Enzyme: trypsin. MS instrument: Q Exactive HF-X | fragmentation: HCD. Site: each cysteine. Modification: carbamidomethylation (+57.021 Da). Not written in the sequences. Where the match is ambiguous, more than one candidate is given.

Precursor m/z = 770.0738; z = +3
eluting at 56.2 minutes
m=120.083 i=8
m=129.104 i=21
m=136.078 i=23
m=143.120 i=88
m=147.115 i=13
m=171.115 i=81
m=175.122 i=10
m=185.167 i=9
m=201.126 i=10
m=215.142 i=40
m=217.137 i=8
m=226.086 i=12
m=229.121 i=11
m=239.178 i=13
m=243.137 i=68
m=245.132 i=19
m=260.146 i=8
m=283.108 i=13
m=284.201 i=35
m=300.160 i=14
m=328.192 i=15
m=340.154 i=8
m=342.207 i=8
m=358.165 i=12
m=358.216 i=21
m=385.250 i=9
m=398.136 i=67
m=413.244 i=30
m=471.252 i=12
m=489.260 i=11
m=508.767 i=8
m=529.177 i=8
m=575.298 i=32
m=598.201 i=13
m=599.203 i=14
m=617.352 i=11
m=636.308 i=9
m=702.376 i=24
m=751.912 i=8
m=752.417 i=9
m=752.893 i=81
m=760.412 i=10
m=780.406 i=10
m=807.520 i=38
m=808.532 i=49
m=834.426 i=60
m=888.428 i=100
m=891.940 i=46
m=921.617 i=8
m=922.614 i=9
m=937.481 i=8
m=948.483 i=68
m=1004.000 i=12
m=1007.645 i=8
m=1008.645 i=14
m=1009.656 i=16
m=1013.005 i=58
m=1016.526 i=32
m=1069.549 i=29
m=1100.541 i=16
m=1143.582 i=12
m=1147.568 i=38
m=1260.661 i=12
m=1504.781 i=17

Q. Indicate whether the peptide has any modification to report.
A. None to report.

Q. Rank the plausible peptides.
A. AVIELDYPFIMKPTDSQGQR
P(correct): 99%
Could also be: none in contention

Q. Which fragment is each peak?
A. 175.122 is y1 | 575.298 is y5 | 888.428 is y8 | 1016.526 is y9 | 508.767 is y9(2+) | 1147.568 is y10 | 1260.661 is y11 | 1504.781 is y13 | 752.893 is y13(2+) | 834.426 is y14(2+) | 891.940 is y15(2+) | 948.483 is y16(2+) | 1013.005 is y17(2+) | 1069.549 is y18(2+) | 171.115 is b2 | 284.201 is b3 | 413.244 is b4 | 1004.000 is y17-H2O(2+) | 702.376 is b12-NH3(2+) | 143.120 is a2 | 385.250 is a4 | 201.126 is internal LD-CO | 215.142 is internal IE-CO | 217.137 is internal PF-CO | 229.121 is internal LD | 243.137 is internal IE | 245.132 is internal PF | 260.146 is internal MK | 340.154 is internal ELD-H2O | 342.207 is internal VIE | 358.165 is internal ELD | 358.216 is internal PFI | 471.252 is internal IELD | 489.260 is internal PFIM | 617.352 is internal PFIMK | 120.083 is immonium F | 136.078 is immonium Y

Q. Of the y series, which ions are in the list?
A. y1, y5, y8, y9, y10, y11, y13, y14, y15, y16, y17 and y18.

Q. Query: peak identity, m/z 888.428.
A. Peak m/z 888.428 -> y8: the last 8 residues (PTDSQGQR), charge 1+.

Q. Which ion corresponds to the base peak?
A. That's y8 at m/z 888.428, in other words the last 8 residues (PTDSQGQR), charge 1+.